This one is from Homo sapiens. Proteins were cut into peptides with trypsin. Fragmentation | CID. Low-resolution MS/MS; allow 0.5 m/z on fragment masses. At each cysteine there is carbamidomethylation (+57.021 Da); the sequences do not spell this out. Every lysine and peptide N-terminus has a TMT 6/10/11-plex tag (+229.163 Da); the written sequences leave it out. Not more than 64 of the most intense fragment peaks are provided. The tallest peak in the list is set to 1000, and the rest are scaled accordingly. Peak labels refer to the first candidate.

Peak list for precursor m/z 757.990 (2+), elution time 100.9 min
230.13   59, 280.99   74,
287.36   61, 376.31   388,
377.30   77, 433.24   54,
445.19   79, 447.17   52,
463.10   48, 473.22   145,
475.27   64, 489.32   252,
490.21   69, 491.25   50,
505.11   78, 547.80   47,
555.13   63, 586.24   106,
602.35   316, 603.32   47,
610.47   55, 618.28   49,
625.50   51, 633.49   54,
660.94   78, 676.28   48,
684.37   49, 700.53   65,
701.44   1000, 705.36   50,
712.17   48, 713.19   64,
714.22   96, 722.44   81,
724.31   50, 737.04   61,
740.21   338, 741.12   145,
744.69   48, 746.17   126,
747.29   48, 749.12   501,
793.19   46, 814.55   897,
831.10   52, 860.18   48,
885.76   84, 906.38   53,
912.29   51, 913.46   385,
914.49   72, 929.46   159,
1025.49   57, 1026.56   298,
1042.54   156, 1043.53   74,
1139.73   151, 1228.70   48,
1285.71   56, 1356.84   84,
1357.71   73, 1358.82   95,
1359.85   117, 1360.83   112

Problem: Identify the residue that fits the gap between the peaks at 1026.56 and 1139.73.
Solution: Here the gap is 113.17, a match for leucine or isoleucine (L/I) with its residue mass of 113.08.

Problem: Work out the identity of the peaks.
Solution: 376.31 [y1 +K], 489.32 [y2 +L], 602.35 [y3 +L], 701.44 [y4 +V], 814.55 [y5 +L], 929.46 [y6 +D], 1042.54 [y7 +L], 1228.70 [y8 +W], 473.22 [b2 +GW], 586.24 [b3 +L], 913.46 [b6 +DLV], 1026.56 [b7 +L], 1139.73 [b8 +L], 445.19 [a2], 749.12 [prec-H2O++], 377.30 [y1 13C], 490.21 [y2 13C], 603.32 [y3 13C], 914.49 [b6 13C], 1043.53 [y7 13C]

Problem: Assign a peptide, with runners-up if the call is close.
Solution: GWLDLVLLK, probability 99%